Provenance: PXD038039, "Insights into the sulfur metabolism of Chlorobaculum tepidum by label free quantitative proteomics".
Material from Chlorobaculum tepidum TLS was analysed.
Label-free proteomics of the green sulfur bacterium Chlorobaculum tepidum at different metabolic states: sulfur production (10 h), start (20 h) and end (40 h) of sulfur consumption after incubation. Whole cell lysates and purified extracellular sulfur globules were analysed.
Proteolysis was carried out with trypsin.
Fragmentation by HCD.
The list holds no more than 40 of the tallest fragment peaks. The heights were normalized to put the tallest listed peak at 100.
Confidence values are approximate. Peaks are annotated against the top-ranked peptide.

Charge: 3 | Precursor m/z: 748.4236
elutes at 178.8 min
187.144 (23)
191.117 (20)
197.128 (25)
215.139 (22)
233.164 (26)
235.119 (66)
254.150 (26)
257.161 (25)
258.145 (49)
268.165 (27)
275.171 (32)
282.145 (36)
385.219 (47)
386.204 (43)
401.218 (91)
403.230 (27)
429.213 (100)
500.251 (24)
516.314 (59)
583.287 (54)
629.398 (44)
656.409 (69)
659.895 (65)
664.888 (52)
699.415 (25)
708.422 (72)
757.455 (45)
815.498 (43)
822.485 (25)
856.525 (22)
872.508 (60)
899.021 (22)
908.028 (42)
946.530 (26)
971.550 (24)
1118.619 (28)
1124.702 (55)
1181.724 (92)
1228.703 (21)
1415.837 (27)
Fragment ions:
275.171 → y2 +QK
403.230 → y3 +Q
516.314 → y4 +I
629.398 → y5 +I
815.498 → y7 +SV
1124.702 → y10 +PLV
1181.724 → y11 +G
659.895 → y12^2+ +H
1415.837 → y13 +P
708.422 → y13^2+
872.508 → y16^2+ +TLN
908.028 → y17^2+ +A
282.145 → b3 +(pyro)-QGL
429.213 → b4 +F
500.251 → b5 +A
257.161 → y2-H2O
258.145 → y2-NH3
385.219 → y3-H2O
386.204 → y3-NH3
699.415 → y13-H2O^2+
899.021 → y17-H2O^2+
583.287 → b6-H2O
254.150 → a3
401.218 → a4
187.144 → int TL-CO
197.128 → int TL-H2O
215.139 → int TL
235.119 → int PH
268.165 → int GPL
Candidates, best first: {"(pyro)-QGLFATLNPHGPLVSVIIQQK": 0.99}
Elemental formula: C104H167N27O28
Theoretical neutral mass: 2242.2474 Da
Intensity explained: 79%
Bonds covered: 12 of 20
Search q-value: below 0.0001
Source protein: Histidine--tRNA ligase (hisS, Q8KFT6)
Taxon: Chlorobaculum tepidum
Order taken from the database: Q1-L3, T6-N8, P12-V14, S15-V16, Q20-K21